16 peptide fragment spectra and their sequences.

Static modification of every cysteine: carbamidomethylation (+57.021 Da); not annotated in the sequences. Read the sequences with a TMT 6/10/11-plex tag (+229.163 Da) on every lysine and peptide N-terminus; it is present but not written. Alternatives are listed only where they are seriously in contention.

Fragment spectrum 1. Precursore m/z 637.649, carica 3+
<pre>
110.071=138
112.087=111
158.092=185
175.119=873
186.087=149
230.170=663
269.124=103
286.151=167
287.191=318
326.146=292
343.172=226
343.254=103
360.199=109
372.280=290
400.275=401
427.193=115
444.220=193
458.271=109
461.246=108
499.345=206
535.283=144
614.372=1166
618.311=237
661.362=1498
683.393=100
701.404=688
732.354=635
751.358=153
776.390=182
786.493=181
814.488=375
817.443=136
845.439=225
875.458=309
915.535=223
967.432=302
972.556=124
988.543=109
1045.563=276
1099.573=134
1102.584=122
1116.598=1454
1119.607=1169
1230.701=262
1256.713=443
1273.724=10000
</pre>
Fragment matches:
mz,ion
175.119,y1
535.283,y5
751.358,y7
967.432,y9
343.254,b1
618.311,b3
732.354,b4
845.439,b5
158.092,y1-NH3
817.443,a5
112.087,Imm-R-NH3
230.170,cleaved tag
First choice: LCDNIVSESESTTAR (prob. 90%)
Taxon: Homo sapiens
Precursor neutral mass: 1909.925 Da

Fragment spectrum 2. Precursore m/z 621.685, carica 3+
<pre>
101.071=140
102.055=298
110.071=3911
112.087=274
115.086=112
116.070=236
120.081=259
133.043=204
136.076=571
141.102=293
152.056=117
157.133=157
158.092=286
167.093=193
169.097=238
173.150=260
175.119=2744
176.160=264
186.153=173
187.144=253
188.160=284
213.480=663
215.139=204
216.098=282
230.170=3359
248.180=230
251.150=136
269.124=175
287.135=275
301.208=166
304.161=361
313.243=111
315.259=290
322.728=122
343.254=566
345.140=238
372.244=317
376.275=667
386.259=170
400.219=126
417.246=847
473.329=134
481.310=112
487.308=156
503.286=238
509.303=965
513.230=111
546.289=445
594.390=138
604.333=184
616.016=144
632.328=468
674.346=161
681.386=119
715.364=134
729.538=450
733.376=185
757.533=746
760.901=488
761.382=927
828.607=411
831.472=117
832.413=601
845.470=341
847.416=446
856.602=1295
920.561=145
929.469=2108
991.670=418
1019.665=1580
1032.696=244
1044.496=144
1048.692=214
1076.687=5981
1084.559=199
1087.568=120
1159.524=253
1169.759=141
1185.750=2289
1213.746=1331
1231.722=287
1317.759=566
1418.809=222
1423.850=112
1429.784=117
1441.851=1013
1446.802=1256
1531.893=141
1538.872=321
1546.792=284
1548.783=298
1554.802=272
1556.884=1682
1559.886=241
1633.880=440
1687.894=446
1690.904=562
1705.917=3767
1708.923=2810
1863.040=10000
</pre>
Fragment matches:
mz,ion
175.119,y1
304.161,y2
417.246,y3
546.289,y4
1231.722,y8
760.901,y10²⁺
343.254,b1
503.286,b2
632.328,b3
733.376,b4
847.416,b5
1317.759,b7
1446.802,b8
1559.886,b9
158.092,y1-NH3
287.135,y2-NH3
400.219,y3-NH3
715.364,b4-H2O
1429.784,b8-NH3
315.259,a1
604.333,a3
1418.809,a8
1531.893,a9
1863.040,prec
102.055,Imm-E
112.087,Imm-R-NH3
133.043,Imm-C(cam)
230.170,cleaved tag
First choice: LCETNIKELER (prob. 99%)
Taxon: Homo sapiens
Precursor neutral mass: 1862.033 Da

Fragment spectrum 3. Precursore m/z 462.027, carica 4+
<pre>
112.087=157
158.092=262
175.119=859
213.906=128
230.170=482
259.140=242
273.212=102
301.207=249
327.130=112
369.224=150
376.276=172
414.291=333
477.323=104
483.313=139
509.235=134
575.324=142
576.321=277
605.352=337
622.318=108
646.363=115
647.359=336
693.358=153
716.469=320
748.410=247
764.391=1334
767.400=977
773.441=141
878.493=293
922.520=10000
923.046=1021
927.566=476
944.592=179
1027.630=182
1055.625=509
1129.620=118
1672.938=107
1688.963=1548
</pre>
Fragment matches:
mz,ion
175.119,y1
369.224,y3
1129.620,y10
716.469,b2
927.566,b4
1055.625,b5
158.092,y1-NH3
605.352,y5-NH3
773.441,y7-NH3
1027.630,a5
923.046,prec²⁺
112.087,Imm-R-NH3
230.170,cleaved tag
First choice: EKPNQPAPRPPR (prob. 90%)
Taxon: Homo sapiens
Precursor neutral mass: 1844.079 Da

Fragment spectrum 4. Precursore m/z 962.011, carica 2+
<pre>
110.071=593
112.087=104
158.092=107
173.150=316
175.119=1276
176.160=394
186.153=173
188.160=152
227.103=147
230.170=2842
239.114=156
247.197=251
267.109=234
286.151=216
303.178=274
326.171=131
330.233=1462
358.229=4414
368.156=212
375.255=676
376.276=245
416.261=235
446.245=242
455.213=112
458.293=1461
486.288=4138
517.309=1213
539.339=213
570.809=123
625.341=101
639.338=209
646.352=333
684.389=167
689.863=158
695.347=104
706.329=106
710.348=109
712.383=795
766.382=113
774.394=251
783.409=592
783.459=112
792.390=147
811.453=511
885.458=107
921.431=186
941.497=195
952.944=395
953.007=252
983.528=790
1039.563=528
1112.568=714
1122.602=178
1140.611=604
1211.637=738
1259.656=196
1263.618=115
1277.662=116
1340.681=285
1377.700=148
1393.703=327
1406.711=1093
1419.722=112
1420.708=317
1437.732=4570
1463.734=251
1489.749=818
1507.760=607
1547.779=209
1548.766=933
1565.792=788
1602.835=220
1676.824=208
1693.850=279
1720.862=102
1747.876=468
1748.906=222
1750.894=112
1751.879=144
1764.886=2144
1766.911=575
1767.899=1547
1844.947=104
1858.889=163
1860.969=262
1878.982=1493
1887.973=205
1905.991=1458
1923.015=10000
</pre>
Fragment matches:
mz,ion
175.119,y1
303.178,y2
416.261,y3
517.309,y4
646.352,y5
783.409,y6
983.528,y8
1112.568,y9
1211.637,y10
1340.681,y11
1437.732,y12
1565.792,y13
358.229,b1
486.288,b2
712.383,b4
811.453,b5
1039.563,b7
1140.611,b8
1277.662,b9
639.338,b9²⁺
1406.711,b10
1507.760,b11
1748.906,b13
158.092,y1-NH3
286.151,y2-NH3
766.382,y6-NH3
1419.722,y12-H2O
1420.708,y12-NH3
1547.779,y13-H2O
1548.766,y13-NH3
774.394,y13-H2O²⁺
1122.602,b8-H2O
1259.656,b9-H2O
1489.749,b11-H2O
1602.835,b12-H2O
330.233,a1
458.293,a2
684.389,a4
783.459,a5
953.007,prec-H2O²⁺
1923.015,prec
227.103,int(PE)
239.114,int(TH)
267.109,int(HE)
326.171,int(PEV)
368.156,int(THE)
455.213,int(PEVE)
110.071,Imm-H
112.087,Imm-R-NH3
230.170,cleaved tag
First choice: QQPEVEVTHETLQR (prob. 99%)
Taxon: Homo sapiens
Precursor neutral mass: 1922.007 Da

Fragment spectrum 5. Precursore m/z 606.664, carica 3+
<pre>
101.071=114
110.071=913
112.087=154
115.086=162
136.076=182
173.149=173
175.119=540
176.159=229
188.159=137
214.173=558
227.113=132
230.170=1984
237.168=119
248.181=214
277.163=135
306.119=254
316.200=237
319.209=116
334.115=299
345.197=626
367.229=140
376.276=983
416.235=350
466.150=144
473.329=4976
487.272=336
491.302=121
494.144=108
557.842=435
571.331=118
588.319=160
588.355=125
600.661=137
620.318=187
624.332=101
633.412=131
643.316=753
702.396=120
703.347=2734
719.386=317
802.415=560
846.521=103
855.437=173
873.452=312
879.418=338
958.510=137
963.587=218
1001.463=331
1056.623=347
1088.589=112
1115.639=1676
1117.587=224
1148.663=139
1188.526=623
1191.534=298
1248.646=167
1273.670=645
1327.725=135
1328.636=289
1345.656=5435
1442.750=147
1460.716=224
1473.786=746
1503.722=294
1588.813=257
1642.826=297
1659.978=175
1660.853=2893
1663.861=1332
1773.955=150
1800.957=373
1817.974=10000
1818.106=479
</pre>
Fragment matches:
mz,ion
376.276,y1
473.329,y2
237.168,y2²⁺
588.355,y3
702.396,y4
1115.639,y8
1473.786,y12
345.197,b1
416.235,b2
487.272,b3
588.319,b4
703.347,b5
802.415,b6
873.452,b7
1345.656,b11
571.331,y3-NH3
855.437,b7-H2O
1328.636,b11-NH3
600.661,prec-H2O³⁺
1817.974,prec
112.087,Imm-R-NH3
230.170,cleaved tag
First choice: DAATDVASRNDPK (prob. 99%)
Taxon: Homo sapiens
Precursor neutral mass: 1816.970 Da

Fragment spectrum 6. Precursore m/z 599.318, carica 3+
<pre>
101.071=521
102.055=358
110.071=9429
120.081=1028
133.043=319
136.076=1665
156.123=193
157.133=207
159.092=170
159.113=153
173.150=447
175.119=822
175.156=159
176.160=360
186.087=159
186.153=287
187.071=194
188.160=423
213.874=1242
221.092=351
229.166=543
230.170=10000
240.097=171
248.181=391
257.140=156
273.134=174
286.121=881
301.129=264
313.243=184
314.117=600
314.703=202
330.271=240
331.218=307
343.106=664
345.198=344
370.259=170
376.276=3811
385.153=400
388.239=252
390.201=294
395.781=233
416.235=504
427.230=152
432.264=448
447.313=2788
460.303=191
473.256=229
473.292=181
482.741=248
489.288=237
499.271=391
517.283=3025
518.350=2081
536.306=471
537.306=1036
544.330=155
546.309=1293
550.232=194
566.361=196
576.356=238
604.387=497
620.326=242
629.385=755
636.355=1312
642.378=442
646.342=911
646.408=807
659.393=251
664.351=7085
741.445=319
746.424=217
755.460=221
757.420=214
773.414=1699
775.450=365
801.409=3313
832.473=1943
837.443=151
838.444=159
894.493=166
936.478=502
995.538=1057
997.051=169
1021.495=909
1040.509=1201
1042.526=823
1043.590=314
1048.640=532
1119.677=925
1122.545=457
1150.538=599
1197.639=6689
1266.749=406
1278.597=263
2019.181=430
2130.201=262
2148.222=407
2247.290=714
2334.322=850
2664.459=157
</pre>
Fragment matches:
mz,ion
376.276,y1
447.313,y2
518.350,y3
646.408,y4
775.450,y5
832.473,y6
995.538,y7
345.198,b1
416.235,b2
517.283,b3
664.351,b4
801.409,b5
482.741,b6²⁺
1021.495,b7
1150.538,b8
1278.597,b9
629.385,y4-NH3
499.271,b3-H2O
646.342,b4-H2O
388.239,a2
489.288,a3
636.355,a4
773.414,a5
1122.545,a8
187.071,int(GE)
221.092,int(YG)
273.134,int(HY-CO)
301.129,int(HY)
101.071,Imm-Q
102.055,Imm-E
110.071,Imm-H
120.081,Imm-F
136.076,Imm-Y
230.170,cleaved tag
First choice: DATFHYGEQAAK (prob. 99%)
Taxon: Homo sapiens
Precursor neutral mass: 1794.932 Da

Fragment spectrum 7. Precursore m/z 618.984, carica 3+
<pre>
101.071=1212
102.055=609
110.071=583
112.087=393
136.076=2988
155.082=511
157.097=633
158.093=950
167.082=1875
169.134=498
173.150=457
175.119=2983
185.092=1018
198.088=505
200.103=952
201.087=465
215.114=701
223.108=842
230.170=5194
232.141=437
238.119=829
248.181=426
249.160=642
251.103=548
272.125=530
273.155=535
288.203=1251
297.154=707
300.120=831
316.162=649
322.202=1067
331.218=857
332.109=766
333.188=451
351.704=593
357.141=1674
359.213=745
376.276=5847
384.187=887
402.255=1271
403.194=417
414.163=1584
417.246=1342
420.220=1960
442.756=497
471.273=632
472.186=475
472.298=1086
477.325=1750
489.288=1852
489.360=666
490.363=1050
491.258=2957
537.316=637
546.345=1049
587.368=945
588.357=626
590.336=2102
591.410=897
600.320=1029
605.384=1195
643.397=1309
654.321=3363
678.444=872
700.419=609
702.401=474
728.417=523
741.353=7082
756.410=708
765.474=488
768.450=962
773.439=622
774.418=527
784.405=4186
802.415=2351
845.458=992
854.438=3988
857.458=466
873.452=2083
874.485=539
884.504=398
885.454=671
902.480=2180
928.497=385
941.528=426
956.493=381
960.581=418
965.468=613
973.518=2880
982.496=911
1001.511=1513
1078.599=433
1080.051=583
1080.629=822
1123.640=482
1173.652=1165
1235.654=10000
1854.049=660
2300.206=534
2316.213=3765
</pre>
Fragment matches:
mz,ion
175.119,y1
232.141,y2
333.188,y3
420.220,y4
491.258,y5
654.321,y6
741.353,y7
854.438,y8
982.496,y9
331.218,b1
402.255,b2
489.288,b3
802.415,b6
873.452,b7
1001.511,b8
158.093,y1-NH3
215.114,y2-NH3
316.162,y3-NH3
403.194,y4-NH3
965.468,y9-NH3
471.273,b3-H2O
600.320,b4-H2O
784.405,b6-H2O
774.418,a6
845.458,a7
973.518,a8
384.187,int(PSAQ)
101.071,Imm-Q
102.055,Imm-E
112.087,Imm-R-NH3
136.076,Imm-Y
230.170,cleaved tag
First choice: TASEPSAQLSYASTGR (prob. 99%)
Taxon: Homo sapiens
Precursor neutral mass: 1853.930 Da

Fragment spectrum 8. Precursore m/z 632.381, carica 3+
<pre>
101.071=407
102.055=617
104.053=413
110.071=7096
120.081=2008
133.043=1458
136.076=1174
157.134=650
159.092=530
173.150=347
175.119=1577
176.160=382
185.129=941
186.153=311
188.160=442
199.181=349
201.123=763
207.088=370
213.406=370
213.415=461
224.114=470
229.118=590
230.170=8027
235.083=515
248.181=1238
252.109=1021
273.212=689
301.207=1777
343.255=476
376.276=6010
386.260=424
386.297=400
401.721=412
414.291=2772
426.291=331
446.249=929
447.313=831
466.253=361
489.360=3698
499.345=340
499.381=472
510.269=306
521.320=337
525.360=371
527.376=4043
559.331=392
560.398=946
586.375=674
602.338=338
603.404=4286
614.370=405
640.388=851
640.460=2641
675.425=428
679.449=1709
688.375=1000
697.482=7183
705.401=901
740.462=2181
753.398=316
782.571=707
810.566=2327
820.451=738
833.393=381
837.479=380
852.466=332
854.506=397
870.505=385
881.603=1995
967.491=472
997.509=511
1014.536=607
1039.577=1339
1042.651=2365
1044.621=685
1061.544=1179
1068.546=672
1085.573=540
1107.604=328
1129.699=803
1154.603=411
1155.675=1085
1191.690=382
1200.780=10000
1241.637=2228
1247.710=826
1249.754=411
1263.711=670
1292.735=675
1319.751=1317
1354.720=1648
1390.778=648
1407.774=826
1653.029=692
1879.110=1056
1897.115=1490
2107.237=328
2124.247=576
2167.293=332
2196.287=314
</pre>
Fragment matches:
mz,ion
376.276,y1
489.360,y2
603.404,y3
740.462,y4
854.506,y5
1014.536,y6
1085.573,y7
301.207,b1
414.291,b2
527.376,b3
640.460,b4
697.482,b5
810.566,b6
881.603,b7
1155.675,b9
1292.735,b10
586.375,y3-NH3
837.479,y5-NH3
997.509,y6-NH3
1068.546,y7-NH3
273.212,a1
386.297,a2
499.381,a3
782.571,a6
157.134,int(LA-CO)
185.129,int(LA)
224.114,int(NH-CO)
252.109,int(NH)
110.071,Imm-H
133.043,Imm-C(cam)
230.170,cleaved tag
First choice: ALLLGLACNHNLK (prob. 99%)
Taxon: Homo sapiens
Precursor neutral mass: 1894.121 Da

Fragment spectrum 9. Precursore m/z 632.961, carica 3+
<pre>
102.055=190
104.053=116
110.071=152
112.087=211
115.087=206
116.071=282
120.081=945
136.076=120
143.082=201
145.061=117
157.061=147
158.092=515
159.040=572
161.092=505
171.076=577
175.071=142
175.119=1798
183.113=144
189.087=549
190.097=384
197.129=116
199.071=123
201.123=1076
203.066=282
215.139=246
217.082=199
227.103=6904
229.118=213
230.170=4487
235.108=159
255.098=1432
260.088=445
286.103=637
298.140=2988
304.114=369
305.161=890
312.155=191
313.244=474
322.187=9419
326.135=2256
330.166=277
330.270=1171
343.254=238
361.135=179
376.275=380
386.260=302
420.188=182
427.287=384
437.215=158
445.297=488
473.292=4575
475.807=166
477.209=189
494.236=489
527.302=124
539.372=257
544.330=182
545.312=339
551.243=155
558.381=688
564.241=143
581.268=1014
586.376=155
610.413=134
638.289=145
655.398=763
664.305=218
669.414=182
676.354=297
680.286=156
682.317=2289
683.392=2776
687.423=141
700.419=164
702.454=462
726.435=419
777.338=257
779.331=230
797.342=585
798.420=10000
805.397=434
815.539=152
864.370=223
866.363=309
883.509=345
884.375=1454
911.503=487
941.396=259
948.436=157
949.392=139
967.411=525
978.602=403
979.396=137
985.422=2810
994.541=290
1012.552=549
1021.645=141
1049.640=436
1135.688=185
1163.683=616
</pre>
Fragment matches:
mz,ion
175.119,y1
551.243,y4
680.286,y5
777.338,y6
864.370,y7
979.396,y8
545.312,b3
676.354,b4
805.397,b5
158.092,y1-NH3
527.302,b3-H2O
102.055,Imm-E
104.053,Imm-M
112.087,Imm-R-NH3
230.170,cleaved tag
First choice: DISMEIDSPENMMR (prob. 90%)
Taxon: Homo sapiens
Precursor neutral mass: 1895.861 Da

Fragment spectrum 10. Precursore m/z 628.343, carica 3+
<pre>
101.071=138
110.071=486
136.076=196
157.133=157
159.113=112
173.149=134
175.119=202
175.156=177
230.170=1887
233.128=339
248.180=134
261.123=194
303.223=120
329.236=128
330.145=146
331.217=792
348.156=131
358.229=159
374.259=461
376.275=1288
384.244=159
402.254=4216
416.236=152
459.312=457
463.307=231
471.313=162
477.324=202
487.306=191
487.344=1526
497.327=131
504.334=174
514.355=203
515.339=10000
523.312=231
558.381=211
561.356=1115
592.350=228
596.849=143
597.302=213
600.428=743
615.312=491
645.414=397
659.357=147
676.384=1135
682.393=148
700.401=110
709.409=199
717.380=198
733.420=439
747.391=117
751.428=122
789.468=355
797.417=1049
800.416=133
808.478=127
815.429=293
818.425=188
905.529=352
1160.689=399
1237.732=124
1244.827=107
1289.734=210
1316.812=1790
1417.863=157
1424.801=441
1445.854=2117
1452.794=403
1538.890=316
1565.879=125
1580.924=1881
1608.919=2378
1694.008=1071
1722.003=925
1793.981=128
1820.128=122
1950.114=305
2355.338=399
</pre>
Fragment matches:
mz,ion
376.275,y1
523.312,y2
709.409,y4
615.312,b3
815.429,b5
459.312,y2-CH4SO
558.381,y3-CH4SO
645.414,y4-CH4SO
808.478,y5-CH4SO
905.529,y6-CH4SO
676.384,y10-H2O²⁺
597.302,b3-H2O
751.428,b5-CH4SO
797.417,b5-H2O
110.071,Imm-H
136.076,Imm-Y
230.170,cleaved tag
First choice: M[Oxidation]HTISVPYSVM[Oxidation]K (prob. 90%)
Taxon: Homo sapiens
Precursor neutral mass: 1882.007 Da

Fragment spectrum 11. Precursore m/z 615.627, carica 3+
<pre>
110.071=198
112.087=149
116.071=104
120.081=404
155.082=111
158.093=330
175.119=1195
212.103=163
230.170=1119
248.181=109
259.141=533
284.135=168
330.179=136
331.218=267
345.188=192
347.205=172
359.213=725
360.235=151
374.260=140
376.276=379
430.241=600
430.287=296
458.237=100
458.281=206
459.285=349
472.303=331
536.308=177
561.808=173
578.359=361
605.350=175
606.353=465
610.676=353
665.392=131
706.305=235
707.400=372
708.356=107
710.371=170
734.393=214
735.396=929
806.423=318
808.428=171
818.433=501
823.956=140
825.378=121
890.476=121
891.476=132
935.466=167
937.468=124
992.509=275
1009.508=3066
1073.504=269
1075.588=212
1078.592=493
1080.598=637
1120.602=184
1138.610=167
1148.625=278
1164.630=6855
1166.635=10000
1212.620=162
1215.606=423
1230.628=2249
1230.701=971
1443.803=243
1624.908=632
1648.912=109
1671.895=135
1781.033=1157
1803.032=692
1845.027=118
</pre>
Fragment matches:
mz,ion
376.276,y1
536.308,y2
710.371,y4
992.509,y8
706.305,b4
120.081,Imm-F
230.170,cleaved tag
First choice: DCNSFPGGASSCK (prob. 90%)
Taxon: Homo sapiens
Precursor neutral mass: 1843.859 Da

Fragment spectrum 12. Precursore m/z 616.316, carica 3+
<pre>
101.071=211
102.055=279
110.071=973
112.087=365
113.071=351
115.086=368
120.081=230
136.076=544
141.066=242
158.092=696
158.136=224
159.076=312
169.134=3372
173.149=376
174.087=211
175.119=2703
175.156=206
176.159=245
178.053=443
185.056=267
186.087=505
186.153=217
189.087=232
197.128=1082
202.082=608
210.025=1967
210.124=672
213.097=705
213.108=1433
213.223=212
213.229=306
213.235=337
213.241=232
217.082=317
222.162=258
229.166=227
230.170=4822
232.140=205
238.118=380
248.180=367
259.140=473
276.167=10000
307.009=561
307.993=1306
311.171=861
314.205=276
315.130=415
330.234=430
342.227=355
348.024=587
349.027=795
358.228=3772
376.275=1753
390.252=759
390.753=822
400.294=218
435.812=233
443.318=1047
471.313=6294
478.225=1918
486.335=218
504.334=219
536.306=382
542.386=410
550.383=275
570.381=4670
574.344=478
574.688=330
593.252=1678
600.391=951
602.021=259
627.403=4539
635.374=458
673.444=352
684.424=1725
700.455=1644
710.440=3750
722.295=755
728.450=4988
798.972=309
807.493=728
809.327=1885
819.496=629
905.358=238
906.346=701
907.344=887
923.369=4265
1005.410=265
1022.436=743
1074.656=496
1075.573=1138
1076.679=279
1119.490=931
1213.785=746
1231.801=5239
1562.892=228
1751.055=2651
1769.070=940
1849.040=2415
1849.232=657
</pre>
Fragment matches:
mz,ion
175.119,y1
276.167,y2
478.225,y4
593.252,y5
722.295,y6
809.327,y7
923.369,y8
1022.436,y9
1119.490,y10
358.228,b1
471.313,b2
570.381,b3
627.403,b4
728.450,b5
158.092,y1-NH3
259.140,y2-NH3
905.358,y8-H2O
906.346,y8-NH3
1005.410,y9-NH3
710.440,b5-H2O
807.493,b6-H2O
330.234,a1
443.318,a2
542.386,a3
700.455,a5
141.066,int(GT-H2O)
159.076,int(GT)
169.134,int(PV-CO)
174.087,int(NS-CO)
189.087,int(SE-CO)
197.128,int(PV)
202.082,int(NS)
217.082,int(SE)
311.171,int(PVN)
101.071,Imm-Q
102.055,Imm-E
112.087,Imm-R-NH3
230.170,cleaved tag
First choice: QIVGTPVNSEDSDTR (prob. 99%)
Taxon: Homo sapiens
Precursor neutral mass: 1845.926 Da

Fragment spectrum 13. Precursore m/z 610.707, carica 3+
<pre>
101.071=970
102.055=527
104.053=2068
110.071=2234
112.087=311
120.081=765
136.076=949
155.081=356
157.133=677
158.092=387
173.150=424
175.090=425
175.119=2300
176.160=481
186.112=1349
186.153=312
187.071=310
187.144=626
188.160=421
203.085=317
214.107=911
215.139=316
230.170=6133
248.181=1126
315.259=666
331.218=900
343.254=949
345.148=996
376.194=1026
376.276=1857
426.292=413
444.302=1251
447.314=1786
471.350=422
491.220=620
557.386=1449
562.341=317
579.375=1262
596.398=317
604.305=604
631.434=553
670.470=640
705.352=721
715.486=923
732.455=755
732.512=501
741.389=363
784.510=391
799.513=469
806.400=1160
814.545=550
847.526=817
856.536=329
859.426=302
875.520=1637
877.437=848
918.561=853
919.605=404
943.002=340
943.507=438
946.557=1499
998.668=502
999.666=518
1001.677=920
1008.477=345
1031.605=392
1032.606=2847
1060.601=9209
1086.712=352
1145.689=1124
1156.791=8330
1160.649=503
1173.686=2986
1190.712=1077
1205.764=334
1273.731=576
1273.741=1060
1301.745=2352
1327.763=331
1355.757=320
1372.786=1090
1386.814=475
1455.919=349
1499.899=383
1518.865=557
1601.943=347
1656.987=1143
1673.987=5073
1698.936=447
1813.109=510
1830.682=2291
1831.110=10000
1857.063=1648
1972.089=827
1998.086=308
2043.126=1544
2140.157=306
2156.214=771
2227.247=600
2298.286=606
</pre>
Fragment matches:
mz,ion
175.119,y1
732.455,y4
1031.605,y7
1160.649,y8
1273.731,y9
1386.814,y10
1499.899,y11
331.218,b1
444.302,b2
557.386,b3
670.470,b4
799.513,b5
856.536,b6
1455.919,b9
158.092,y1-NH3
426.292,b2-H2O
102.055,Imm-E
112.087,Imm-R-NH3
230.170,cleaved tag
First choice: TLILEGLEKAER (prob. 90%)
Taxon: Homo sapiens
Precursor neutral mass: 1829.099 Da

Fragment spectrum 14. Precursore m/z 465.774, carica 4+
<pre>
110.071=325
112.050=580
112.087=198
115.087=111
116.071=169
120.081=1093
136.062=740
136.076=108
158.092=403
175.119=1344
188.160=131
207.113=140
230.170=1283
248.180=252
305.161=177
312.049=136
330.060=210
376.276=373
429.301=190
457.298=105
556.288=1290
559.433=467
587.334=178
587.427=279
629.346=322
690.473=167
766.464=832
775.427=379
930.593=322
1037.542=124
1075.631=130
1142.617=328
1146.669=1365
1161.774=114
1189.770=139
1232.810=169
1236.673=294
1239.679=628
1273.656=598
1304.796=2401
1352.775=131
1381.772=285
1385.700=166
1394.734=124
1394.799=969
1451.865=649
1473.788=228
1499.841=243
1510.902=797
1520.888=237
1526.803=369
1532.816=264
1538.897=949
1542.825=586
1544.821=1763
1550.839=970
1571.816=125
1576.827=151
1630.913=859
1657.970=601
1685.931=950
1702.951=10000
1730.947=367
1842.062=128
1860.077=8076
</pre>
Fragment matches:
mz,ion
175.119,y1
556.288,y4
1142.617,y8
1273.656,y9
587.427,b1
1189.770,b5
1304.796,b6
1451.865,b7
1538.897,b8
158.092,y1-NH3
305.161,y2-NH3
1520.888,b8-H2O
559.433,a1
690.473,a2
1161.774,a5
1510.902,a8
1860.077,prec
587.334,int(GGKD)
112.087,Imm-R-NH3
120.081,Imm-F
230.170,cleaved tag
First choice: KMGGKDFSFR (prob. 99%)
Taxon: Homo sapiens
Precursor neutral mass: 1859.067 Da

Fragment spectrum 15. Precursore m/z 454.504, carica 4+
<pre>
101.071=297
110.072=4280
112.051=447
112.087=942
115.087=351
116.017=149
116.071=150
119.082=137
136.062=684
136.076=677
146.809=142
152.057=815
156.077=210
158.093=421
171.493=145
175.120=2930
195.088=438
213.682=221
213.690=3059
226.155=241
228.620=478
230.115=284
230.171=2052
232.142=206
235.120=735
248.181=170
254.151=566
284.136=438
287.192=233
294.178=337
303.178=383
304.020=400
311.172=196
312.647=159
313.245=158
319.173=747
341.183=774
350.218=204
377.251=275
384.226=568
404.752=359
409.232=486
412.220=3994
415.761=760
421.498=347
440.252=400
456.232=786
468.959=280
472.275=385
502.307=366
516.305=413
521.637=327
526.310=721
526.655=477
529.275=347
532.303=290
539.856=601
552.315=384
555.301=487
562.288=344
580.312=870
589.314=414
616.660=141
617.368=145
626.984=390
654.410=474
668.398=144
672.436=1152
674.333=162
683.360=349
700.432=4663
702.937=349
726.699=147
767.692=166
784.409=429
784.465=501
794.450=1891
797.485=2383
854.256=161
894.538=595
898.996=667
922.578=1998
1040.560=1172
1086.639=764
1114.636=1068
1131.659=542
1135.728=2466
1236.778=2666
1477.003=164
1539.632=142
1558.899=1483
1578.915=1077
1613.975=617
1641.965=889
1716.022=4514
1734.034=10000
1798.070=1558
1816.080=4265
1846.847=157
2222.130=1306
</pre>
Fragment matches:
mz,ion
175.120,y1
319.173,y3
456.232,y4
228.620,y4²⁺
555.301,y5
683.360,y6
784.409,y7
294.178,b4²⁺
700.432,b5
797.485,b6
894.538,b7
516.305,b8²⁺
158.093,y1-NH3
1114.636,b9-H2O
672.436,a5
101.071,Imm-Q
110.072,Imm-H
112.087,Imm-R-NH3
230.171,cleaved tag
First choice: RGGSLPPHTQVHGSR (prob. 99%)
Taxon: Homo sapiens
Precursor neutral mass: 1813.987 Da

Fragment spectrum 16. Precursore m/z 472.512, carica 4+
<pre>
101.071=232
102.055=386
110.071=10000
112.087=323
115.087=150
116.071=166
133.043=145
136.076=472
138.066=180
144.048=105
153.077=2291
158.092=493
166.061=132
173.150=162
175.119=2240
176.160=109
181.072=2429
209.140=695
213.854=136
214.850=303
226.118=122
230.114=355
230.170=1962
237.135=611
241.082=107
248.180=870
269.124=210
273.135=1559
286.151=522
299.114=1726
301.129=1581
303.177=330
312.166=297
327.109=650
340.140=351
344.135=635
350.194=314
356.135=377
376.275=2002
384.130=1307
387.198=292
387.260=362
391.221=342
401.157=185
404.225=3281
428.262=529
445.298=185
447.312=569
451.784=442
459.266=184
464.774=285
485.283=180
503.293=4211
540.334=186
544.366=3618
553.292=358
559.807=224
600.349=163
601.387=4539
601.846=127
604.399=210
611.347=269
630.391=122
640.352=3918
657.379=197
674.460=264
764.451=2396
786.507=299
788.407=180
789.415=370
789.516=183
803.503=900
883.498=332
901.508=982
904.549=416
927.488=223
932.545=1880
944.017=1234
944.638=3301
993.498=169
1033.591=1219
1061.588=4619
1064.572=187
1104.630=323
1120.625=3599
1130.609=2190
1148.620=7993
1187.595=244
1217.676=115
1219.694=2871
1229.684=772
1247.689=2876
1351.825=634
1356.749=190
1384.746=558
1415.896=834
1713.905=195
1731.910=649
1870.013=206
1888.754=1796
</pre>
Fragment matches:
mz,ion
175.119,y1
303.177,y2
404.225,y3
503.293,y4
640.352,y5
674.460,b2
803.503,b3
932.545,b4
1061.588,b5
1148.620,b6
1247.689,b7
1384.746,b8
158.092,y1-NH3
286.151,y2-NH3
387.198,y3-NH3
485.283,y4-H2O
312.166,y5-NH3²⁺
1130.609,b6-H2O
1229.684,b7-H2O
904.549,a4
1033.591,a5
1120.625,a6
1219.694,a7
1356.749,a8
944.017,prec²⁺
209.140,int(VH-CO)
230.114,int(TQ)
237.135,int(VH)
101.071,Imm-Q
102.055,Imm-E
110.071,Imm-H
112.087,Imm-R-NH3
230.170,cleaved tag
First choice: SKEEESVHVTQR (prob. 99%)
Taxon: Homo sapiens
Precursor neutral mass: 1886.019 Da

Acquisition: The sample was obtained from Homo sapiens. Protease for the digest: trypsin. The instrument in this experiment was Q Exactive HF-X. Peaks come from MaxQuant's processed lists, in which most multiply charged fragments are given as 1+.